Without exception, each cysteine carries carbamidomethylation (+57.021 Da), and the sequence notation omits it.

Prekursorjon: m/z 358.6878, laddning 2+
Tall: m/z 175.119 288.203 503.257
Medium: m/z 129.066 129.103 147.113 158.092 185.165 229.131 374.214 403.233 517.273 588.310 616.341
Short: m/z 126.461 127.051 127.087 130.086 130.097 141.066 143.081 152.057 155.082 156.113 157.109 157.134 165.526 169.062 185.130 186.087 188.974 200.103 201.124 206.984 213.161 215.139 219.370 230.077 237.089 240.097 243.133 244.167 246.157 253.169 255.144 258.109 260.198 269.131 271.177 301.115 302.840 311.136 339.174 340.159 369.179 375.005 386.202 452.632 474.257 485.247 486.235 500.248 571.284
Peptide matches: {"GAANDLR": 0.99}
Modified residues: none | Chemical formula: C28H49N11O11 | Calculated monoisotopic mass: 715.3613 Da | Precursor error: -0.4 ppm | Explained intensity: 47% | Bond coverage: 5 of 6 | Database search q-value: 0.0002 | Organism: Proteus mirabilis
Labelled peaks: 175.119: y(1), 288.203: y(2), 403.233: y(3), 517.273: y(4), 588.310: y(5), 129.066: b(2), 200.103: b(3), 157.109: y(1)-H2O, 158.092: y(1)-NH3, 271.177: y(2)-NH3, 386.202: y(3)-NH3, 500.248: y(4)-NH3, 571.284: y(5)-NH3, 143.081: internal AA, 186.087: internal AN, 230.077: internal ND, 301.115: internal AND

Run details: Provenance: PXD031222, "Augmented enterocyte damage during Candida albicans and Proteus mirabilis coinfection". The study's record names Candida albicans and Proteus mirabilis HI4320. Sample conditions: strain: HI4320; medium: KBM cell culture medium; treatment: none (unconditioned medium); time: 5 h. Digestion enzyme: trypsin. The instrument was Q Exactive HF.